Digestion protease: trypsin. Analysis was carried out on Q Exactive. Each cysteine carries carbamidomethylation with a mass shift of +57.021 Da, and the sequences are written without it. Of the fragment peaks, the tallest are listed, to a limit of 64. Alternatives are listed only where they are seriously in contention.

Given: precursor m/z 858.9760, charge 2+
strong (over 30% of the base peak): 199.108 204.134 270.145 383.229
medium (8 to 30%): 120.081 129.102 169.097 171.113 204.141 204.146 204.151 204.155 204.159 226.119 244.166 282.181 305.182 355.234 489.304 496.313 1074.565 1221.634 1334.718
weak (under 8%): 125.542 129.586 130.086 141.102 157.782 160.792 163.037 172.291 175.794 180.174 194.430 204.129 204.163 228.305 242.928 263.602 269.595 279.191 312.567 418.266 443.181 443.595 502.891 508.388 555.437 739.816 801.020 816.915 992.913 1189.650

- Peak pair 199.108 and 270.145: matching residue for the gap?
  The difference is 71.037, which corresponds to alanine (A), residue mass 71.037.

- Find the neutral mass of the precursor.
  1715.937 Da, from (m/z − 1.00728) × 2.

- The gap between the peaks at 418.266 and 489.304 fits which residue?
  The distance between the peaks is 71.038, which fits the residue mass of alanine (A), 71.037.

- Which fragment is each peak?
  y3 = 305.182, y4 = 418.266, y5 = 489.304, y10 = 1074.565, y11 = 1221.634, y12 = 1334.718, b2 = 199.108, b3 = 270.145, b4 = 383.229, b5 = 496.313, y1-H2O = 129.102, y1-NH3 = 130.086, a2 = 171.113, a4 = 355.234, internal PA-CO = 141.102, internal PA = 169.097, internal PAI = 282.181, Imm-F = 120.081

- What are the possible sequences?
    TPAIIFIDELDAIGTK - confident